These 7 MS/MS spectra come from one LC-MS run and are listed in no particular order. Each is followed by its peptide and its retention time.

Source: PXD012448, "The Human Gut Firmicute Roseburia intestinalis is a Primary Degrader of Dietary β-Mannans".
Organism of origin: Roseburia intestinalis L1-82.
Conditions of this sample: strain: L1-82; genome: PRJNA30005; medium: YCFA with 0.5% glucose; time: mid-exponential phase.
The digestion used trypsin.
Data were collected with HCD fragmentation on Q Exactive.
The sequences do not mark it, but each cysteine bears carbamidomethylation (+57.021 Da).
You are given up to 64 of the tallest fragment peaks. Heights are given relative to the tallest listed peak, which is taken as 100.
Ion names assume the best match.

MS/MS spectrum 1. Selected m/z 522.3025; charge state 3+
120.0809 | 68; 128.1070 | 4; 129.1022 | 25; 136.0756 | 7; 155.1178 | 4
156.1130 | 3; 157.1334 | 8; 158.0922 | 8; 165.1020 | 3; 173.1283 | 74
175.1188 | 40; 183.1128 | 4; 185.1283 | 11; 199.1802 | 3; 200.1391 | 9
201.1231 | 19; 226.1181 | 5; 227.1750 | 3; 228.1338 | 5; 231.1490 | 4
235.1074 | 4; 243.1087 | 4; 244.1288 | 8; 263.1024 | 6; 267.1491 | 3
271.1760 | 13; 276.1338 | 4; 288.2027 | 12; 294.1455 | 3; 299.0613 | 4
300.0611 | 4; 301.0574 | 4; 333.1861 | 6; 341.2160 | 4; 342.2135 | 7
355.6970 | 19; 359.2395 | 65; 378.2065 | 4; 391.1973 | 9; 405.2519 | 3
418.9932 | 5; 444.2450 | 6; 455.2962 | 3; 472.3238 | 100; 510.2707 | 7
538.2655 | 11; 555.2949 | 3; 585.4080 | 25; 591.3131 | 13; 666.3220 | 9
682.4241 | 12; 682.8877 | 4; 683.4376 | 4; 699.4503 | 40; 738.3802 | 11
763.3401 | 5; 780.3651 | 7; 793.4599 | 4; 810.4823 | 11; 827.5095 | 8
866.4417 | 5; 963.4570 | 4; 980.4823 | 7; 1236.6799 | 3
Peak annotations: 472.32 [y4] | 173.13 [a2] | 120.08 [F immonium] | 359.24 [y3] | 699.45 [y6] | 175.12 [y1] | 585.41 [y5] | 201.12 [b2] | 271.18 [y2-NH3] | 591.31 [b5] | 682.42 [y6-NH3] | 288.20 [y2] | 185.13 [int(LA)] | 738.38 [b6] | 538.27 [int(KDFF)] | 810.48 [y7-NH3] | 200.14 [int(NL-CO)] | 391.20 [int(KDF)] | 157.13 [int(LA-CO)] | 158.09 [y1-NH3] | 244.13 [int(KD)] | 827.51 [y7] | 980.48 [b8] | 342.21 [y3-NH3] | 444.25 [b4] | 263.10 [int(DF)] | 228.13 [int(NL)] | 866.44 [b7] | 235.11 [int(DF-CO)] | 276.13 [int(FQ)] | 183.11 [b2-H2O] | 243.11 [int(QN)] | 682.89 [y11(2+)] | 963.46 [b8-NH3] | 341.22 [int(NLL)] | 199.18 [int(LL-CO)] | 455.30 [y4-NH3] | 227.18 [int(LL)] | 1236.68 [y10]
Top candidate: TVKDFFQNLLALR 0.99
Elution time: 53.7 minutes

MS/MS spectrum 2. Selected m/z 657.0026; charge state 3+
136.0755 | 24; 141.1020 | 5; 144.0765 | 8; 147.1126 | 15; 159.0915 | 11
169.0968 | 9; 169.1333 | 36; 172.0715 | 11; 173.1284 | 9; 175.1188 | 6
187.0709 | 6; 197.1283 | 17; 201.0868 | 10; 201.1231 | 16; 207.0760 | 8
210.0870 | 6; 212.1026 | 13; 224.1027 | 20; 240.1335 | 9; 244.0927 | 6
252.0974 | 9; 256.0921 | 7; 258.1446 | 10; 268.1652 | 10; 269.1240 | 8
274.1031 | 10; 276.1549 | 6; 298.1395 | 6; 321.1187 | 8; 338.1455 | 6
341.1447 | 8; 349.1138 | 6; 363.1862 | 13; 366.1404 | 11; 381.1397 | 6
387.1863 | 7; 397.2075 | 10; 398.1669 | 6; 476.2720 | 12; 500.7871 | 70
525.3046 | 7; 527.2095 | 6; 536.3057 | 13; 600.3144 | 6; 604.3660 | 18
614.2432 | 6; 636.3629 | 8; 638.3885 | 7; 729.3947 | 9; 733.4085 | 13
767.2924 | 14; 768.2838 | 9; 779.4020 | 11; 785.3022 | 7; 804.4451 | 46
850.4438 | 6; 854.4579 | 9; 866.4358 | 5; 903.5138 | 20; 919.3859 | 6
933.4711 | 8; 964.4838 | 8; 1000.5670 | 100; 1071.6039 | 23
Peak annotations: 1000.57 [y9] | 500.79 [y9(2+)] | 804.45 [y7] | 169.13 [int(PV-CO)] | 1071.60 [y10] | 903.51 [y8] | 604.37 [y5] | 197.13 [int(PV)] | 201.12 [int(SL)] | 147.11 [y1] | 767.29 [b8-H2O] | 733.41 [y6] | 536.31 [y10(2+)] | 212.10 [int(PN)] | 363.19 [y3] | 476.27 [y4] | 366.14 [b4-NH3] | 172.07 [b2] | 268.17 [int(APV)] | 201.09 [int(AE)] | 274.10 [int(GES)] | 258.14 [y2-H2O] | 397.21 [int(PVAE)] | 169.10 [int(AP)] | 252.10 [b3-NH3] | 173.13 [int(SL-CO)] | 768.28 [b8-NH3] | 729.39 [y14(2+)] | 341.14 [int(PNE)] | 269.12 [b3] | 144.08 [a2] | 636.36 [y12(2+)] | 525.30 [int(PVAEK)] | 387.19 [int(GESL)] | 785.30 [b8] | 638.39 [int(PVAEKL)] | 256.09 [int(GES-H2O)] | 187.07 [int(EG)] | 614.24 [int(PNEGES)] | 244.09 [int(NE)] | 527.21 [int(PNEGE)] | 398.17 [int(GPNE)] | 276.15 [y2] | 141.10 [int(AP-CO)]
Top candidate: NGPNEGESLAPVAEKLSEK 0.99
Elution time: 24.5 minutes

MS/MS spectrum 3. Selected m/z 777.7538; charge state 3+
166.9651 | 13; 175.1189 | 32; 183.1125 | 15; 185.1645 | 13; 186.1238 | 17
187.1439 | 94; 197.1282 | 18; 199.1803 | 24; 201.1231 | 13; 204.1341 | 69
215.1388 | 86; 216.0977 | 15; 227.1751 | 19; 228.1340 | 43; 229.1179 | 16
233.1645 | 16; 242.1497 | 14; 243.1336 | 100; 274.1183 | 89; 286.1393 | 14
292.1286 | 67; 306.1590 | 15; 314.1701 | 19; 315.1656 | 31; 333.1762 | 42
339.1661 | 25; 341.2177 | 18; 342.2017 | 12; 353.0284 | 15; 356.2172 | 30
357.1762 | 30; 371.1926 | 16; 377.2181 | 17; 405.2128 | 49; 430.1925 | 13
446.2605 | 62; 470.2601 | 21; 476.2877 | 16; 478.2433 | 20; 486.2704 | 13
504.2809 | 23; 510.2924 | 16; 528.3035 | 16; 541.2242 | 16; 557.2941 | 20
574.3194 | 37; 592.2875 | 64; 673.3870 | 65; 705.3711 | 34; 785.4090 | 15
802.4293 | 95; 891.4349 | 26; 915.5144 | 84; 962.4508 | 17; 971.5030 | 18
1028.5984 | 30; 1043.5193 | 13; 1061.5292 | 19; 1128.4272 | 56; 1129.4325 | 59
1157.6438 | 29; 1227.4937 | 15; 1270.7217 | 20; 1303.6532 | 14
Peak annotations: 243.13 [int(LE)] | 802.43 [y7] | 274.12 [b3-H2O] | 215.14 [int(LE-CO)] | 915.51 [y8] | 204.13 [y2] | 292.13 [b3] | 673.39 [y6] | 446.26 [y4] | 405.21 [b4] | 228.13 [int(VQ)] | 333.18 [y3] | 574.32 [y5] | 315.17 [y3-H2O] | 357.18 [int(EVQ)] | 1028.60 [y9] | 356.22 [int(LEL)] | 1157.64 [y10] | 339.17 [int(EVQ-H2O)] | 199.18 [int(LL-CO)] | 504.28 [b5] | 470.26 [int(LEVQ)] | 1270.72 [y11] | 557.29 [y5-NH3] | 1061.53 [b11] | 227.18 [int(LL)] | 341.22 [int(LVQ)] | 377.22 [a4] | 962.45 [b10] | 186.12 [y2-H2O] | 229.12 [int(EV)] | 476.29 [a5] | 371.19 [int(QLE)] | 785.41 [y7-NH3] | 1303.65 [b13] | 242.15 [int(QL)] | 1043.52 [b11-H2O] | 486.27 [b5-H2O] | 201.12 [int(EV-CO)] | 342.20 [int(VLE)]
Top candidate: GSFLVQTGDGVLELLEVQLEGK 0.99
Elution time: 74.1 minutes

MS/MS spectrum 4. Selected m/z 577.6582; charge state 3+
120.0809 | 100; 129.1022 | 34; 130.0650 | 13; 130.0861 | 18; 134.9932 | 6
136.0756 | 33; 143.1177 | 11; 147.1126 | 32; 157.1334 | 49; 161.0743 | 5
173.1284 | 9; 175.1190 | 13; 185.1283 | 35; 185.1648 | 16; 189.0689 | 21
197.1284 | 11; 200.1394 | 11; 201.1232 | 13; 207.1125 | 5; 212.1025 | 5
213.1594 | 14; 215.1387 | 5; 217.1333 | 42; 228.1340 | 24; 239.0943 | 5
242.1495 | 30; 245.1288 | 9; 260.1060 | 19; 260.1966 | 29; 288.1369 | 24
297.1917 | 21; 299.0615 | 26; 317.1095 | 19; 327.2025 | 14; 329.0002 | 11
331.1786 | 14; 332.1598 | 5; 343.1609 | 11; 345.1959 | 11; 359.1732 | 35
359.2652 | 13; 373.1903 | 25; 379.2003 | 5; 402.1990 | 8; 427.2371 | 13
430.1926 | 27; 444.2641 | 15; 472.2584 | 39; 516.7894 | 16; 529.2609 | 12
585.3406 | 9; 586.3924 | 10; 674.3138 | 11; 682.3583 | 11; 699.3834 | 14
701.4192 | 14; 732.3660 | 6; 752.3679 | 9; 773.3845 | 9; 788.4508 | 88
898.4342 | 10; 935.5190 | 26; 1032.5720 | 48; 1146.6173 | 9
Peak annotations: 120.08 [F immonium] | 788.45 [y7] | 157.13 [a2] | 1032.57 [y9] | 217.13 [int(PF-CO)] | 472.26 [b5] | 359.17 [int(NPF)] | 185.13 [b2] | 129.10 [y1-H2O] | 147.11 [y1] | 242.15 [b3] | 260.20 [y2] | 430.19 [int(SDNL)] | 935.52 [y8] | 373.19 [b4] | 288.14 [int(GMV)] | 228.13 [int(IN)] | 189.07 [int(GM)] | 317.11 [int(SDN)] | 260.11 [int(AGM)] | 130.09 [y1-NH3] | 185.16 [int(VI-CO)] | 516.79 [y9(2+)] | 444.26 [a5] | 327.20 [int(VIN)] | 699.38 [b7] | 213.16 [int(VI)] | 701.42 [y6] | 359.27 [y3] | 343.16 [int(DNL)] | 674.31 [int(PFSDNL)] | 682.36 [b7-NH3] | 345.20 [a4] | 200.14 [int(IN-CO)] | 586.39 [y5] | 1146.62 [y10] | 245.13 [int(PF)] | 585.34 [b6] | 161.07 [int(GM-CO)] | 212.10 [int(NP)] | 332.16 [int(PFS)]
Top candidate: LAGMVINPFSDNLVLK 0.99
Elution time: 56.2 minutes

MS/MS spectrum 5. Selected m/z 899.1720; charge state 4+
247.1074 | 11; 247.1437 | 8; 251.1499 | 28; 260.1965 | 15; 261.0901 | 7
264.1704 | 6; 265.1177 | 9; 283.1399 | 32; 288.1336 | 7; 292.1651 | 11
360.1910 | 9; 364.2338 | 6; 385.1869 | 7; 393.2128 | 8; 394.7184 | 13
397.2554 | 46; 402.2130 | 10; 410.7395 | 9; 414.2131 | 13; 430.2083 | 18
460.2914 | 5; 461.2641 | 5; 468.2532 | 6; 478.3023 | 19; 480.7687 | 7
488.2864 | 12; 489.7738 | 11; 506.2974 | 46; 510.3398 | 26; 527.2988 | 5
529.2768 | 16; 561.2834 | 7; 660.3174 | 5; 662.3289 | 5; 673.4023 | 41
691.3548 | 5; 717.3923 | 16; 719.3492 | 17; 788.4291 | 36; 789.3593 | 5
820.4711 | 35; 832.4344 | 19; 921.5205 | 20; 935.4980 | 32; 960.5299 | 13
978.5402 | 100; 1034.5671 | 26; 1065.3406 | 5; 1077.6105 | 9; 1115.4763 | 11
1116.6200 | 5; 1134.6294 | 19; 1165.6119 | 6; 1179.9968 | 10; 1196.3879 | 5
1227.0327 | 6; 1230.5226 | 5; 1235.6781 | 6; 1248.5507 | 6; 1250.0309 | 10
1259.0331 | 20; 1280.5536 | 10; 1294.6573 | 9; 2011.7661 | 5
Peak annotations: 978.54 [y8] | 397.26 [y3] | 506.30 [b4] | 673.40 [y5] | 788.43 [b7] | 820.47 [y6] | 283.14 [int(PNA)] | 935.50 [b8] | 251.15 [int(LH)] | 510.34 [y4] | 1034.57 [b9] | 921.52 [y7] | 1259.03 [b21(2+)] | 1134.63 [y10] | 478.30 [a4] | 430.21 [int(PNAF)] | 717.39 [b6] | 529.28 [int(PNAFV)] | 260.20 [y2] | 960.53 [y8-H2O] | 414.21 [int(YLH)] | 394.72 [b7(2+)] | 488.29 [b4-H2O] | 489.77 [y8(2+)] | 292.17 [b2] | 247.11 [int(YT-H2O)] | 1115.48 [b18(2+)] | 1250.03 [b21-H2O(2+)] | 1180.00 [b19(2+)] | 1280.55 [y21(2+)] | 1077.61 [y9] | 265.12 [int(YT)] | 410.74 [y6(2+)] | 1294.66 [b11] | 393.21 [b3] | 247.14 [int(FV)] | 480.77 [y8-H2O(2+)] | 261.09 [int(ME)] | 561.28 [int(FYLH)] | 1165.61 [b10] | 468.25 [b8(2+)] | 1235.68 [y11] | 364.23 [int(LHI)] | 1248.55 [y21-CH4SO(2+)] | 264.17 [a2] | 527.30 [int(YLHI)] | 461.26 [y7(2+)] | 1116.62 [y10-H2O] | 660.32 [int(PNAFVM)] | 1230.52 [b20(2+)]
Top candidate: KYTIPNAFVMEYEEHM(ox)DDETGVGTFYLHIK 0.98
Elution time: 45.0 minutes

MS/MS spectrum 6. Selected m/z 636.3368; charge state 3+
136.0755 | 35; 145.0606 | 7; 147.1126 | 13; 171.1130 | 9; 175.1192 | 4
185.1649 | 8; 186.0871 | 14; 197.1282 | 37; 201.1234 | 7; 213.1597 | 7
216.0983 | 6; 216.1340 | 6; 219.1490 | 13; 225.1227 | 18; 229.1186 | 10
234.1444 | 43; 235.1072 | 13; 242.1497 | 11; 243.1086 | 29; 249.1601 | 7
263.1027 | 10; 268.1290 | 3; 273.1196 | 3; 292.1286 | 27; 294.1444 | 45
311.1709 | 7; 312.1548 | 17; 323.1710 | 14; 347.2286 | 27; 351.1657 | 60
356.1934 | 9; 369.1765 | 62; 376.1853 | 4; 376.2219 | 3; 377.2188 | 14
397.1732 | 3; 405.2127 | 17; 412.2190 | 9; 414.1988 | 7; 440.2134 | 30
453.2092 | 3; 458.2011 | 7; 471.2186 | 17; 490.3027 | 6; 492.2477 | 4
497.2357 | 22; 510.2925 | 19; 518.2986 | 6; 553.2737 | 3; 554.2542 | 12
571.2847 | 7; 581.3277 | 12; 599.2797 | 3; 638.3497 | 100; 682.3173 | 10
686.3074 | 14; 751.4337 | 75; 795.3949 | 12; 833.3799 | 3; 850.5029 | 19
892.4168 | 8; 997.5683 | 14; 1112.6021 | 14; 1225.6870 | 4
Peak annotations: 638.35 [y6] | 751.43 [y7] | 369.18 [b4] | 351.17 [b4-H2O] | 294.14 [b3-H2O] | 234.14 [y2] | 197.13 [a2] | 136.08 [Y immonium] | 440.21 [b5] | 243.11 [int(GGQ)] | 292.13 [int(GAY)] | 347.23 [y3] | 497.24 [b6] | 510.29 [y4] | 850.50 [y8] | 225.12 [b2] | 312.15 [b3] | 405.21 [int(LGAY)] | 186.09 [int(GQ)] | 1112.60 [y10] | 997.57 [y9] | 147.11 [y1] | 235.11 [int(AY)] | 554.25 [b7] | 795.39 [b9] | 581.33 [y5] | 242.15 [int(QL)] | 229.12 [int(LD)] | 263.10 [int(DF)] | 682.32 [b8] | 356.19 [int(GGQL)] | 171.11 [int(LG)] | 412.22 [a5] | 185.16 [int(VL-CO)] | 892.42 [b10-H2O] | 145.06 [int(SG)] | 414.20 [int(GQLD)] | 213.16 [int(VL)] | 201.12 [int(IS)] | 216.10 [int(SGA)] | 216.13 [y2-H2O] | 376.19 [int(LDF)] | 1225.69 [y11] | 273.12 [int(SGAG)] | 376.22 [y7(2+)]
Top candidate: (pyro)-QISGAGGQLDFVLGAYLSK 0.99
Elution time: 72.8 minutes

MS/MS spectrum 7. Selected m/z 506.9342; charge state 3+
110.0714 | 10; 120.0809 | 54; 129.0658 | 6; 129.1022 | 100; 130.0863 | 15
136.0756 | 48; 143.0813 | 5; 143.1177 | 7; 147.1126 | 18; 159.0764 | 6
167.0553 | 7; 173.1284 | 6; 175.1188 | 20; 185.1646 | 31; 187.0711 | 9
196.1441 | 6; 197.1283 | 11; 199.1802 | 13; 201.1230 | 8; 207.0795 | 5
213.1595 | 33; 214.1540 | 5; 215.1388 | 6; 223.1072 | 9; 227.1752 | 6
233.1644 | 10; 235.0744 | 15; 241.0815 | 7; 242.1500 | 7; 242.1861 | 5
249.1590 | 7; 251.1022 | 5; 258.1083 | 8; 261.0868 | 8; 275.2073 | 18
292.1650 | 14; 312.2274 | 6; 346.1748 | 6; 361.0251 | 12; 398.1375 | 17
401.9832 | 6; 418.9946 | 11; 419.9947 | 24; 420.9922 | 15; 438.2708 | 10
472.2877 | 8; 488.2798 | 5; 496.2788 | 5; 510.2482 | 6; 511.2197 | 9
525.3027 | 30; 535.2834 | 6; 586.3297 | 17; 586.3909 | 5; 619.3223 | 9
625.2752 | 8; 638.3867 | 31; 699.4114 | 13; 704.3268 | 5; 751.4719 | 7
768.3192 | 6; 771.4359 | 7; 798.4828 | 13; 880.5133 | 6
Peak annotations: 129.10 [y1-H2O] | 136.08 [Y immonium] | 638.39 [y5] | 525.30 [y4] | 275.21 [y2] | 147.11 [y1] | 398.14 [b3] | 235.07 [b2] | 130.09 [y1-NH3] | 438.27 [y3] | 511.22 [b4] | 751.47 [y6] | 880.51 [y7] | 768.32 [b6] | 207.08 [a2] | 704.33 [b6-CH4SO] | 496.28 [y8-NH3(2+)]
Top candidate: M(ox)SYIQEIISYKK 0.99
Elution time: 30.0 minutes